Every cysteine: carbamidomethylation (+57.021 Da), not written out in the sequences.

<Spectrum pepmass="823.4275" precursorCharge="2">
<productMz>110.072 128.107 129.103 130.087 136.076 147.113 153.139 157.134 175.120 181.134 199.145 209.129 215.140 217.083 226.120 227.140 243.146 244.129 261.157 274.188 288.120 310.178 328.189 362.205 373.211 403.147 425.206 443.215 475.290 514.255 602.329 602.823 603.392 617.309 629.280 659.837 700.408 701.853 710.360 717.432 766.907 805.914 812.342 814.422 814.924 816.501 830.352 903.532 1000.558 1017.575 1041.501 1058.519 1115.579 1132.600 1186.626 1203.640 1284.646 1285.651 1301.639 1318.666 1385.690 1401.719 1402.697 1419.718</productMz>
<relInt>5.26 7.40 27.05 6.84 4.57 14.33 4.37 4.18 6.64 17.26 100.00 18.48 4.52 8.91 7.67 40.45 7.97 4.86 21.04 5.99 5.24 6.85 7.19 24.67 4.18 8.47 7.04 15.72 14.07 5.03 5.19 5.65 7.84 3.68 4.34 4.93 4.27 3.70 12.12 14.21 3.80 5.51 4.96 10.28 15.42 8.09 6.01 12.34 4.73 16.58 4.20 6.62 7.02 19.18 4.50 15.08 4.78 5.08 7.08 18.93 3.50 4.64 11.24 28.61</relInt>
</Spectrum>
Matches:
- [+42.0106]-ALTDADNSVNKLTNK | favoured
Neutral mass: 1644.840 Da
What each peak is: {"y1": 147.113, "y2": 261.157, "y3": 362.205, "y4": 475.290, "y5": 603.392, "y6": 717.432, "y7": 816.501, "y8": 903.532, "y9": 1017.575, "y10": 1132.600, "y11": 1203.640, "y11(2+)": 602.329, "y12": 1318.666, "y12(2+)": 659.837, "y13": 1419.718, "y13(2+)": 710.360, "y14(2+)": 766.907, "b2": 227.140, "b3": 328.189, "b4": 443.215, "b5": 514.255, "b6": 629.280, "b8": 830.352, "b12": 1284.646, "b13": 1385.690, "y1-H2O": 129.103, "y1-NH3": 130.087, "y2-H2O": 243.146, "y2-NH3": 244.129, "y6-NH3": 700.408, "y10-NH3": 1115.579, "y12-NH3": 1301.639, "y13-NH3": 1402.697, "y13-NH3(2+)": 701.853, "b2-H2O": 209.129, "b3-H2O": 310.178, "b4-H2O": 425.206, "b8-H2O": 812.342, "a2": 199.145, "precursor-H2O(2+)": 814.422, "int LT": 215.140, "int TD": 217.083, "int TDA": 288.120, "int TDAD": 403.147, "precursor-H2O(2+) M+1": 814.924, "b12 M+1": 1285.651}

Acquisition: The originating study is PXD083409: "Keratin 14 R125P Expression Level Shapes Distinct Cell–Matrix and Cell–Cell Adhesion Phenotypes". The sample analysed here came from Homo sapiens. Sample conditions: material: integrin adhesion complexes from keratinocytes; time: 72 h culture; extract: DTBP-crosslinked integrin adhesion complex isolation, in-gel trypsin digestion. The digest was prepared with trypsin. Data were collected on Q Exactive HF.